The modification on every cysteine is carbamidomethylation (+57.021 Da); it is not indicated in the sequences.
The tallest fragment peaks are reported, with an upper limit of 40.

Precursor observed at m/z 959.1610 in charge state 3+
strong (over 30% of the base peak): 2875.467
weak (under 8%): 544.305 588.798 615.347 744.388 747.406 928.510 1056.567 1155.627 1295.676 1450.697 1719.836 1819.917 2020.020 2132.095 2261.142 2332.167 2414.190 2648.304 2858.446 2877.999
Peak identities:
mz,ion
544.305,b5
588.798,y11(2+)
615.347,b6
744.388,b7
747.406,y7
928.510,b9
1056.567,b10
1155.627,b11
1295.676,b13-H2O
1819.917,y18
2132.095,y21
2261.142,y22
2332.167,y23
2414.190,b24
2648.304,y26
2875.467,parent
Top hit: KVTTNAEIAQVGTISAN(deam)GDKEVGEMIAK - good, 85%
Elemental formula: C121H207N33O45S | Calculated monoisotopic mass: 2874.4645 Da | Error: -1.1 ppm | Backbone bonds with an ion: 10 of 27 | Organism: Caulobacter vibrioides

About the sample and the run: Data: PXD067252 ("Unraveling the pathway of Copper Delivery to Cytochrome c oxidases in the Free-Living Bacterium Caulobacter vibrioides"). Organism(s): Caulobacter vibrioides NA1000. Sample conditions: strain: NA1000; material: whole cells. Cleavage enzyme: trypsin. Note that the instrument was timsTOF Pro.